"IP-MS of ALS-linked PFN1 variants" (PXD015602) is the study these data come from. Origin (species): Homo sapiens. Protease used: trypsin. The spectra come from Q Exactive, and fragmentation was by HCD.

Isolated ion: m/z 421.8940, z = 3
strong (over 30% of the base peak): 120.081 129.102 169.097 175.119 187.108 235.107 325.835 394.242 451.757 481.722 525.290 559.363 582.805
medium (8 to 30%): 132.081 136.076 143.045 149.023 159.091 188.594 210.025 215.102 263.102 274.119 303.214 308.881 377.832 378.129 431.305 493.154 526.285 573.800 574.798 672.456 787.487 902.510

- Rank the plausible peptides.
  VDFDDIQKKR - 99%

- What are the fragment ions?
  582.805 y9^2+, 235.107 DF-CO internal, 525.290 y8^2+, 175.119 y1, 120.081 imm. F, 559.363 y4, 451.757 y7^2+, 394.242 y6^2+, 187.108 a2, 378.129 DFD internal, 902.510 y7, 672.456 y5, 263.102 DF internal, 787.487 y6, 431.305 y3, 573.800 y9-H2O^2+, 493.154 DFDD internal, 215.102 b2, 303.214 y2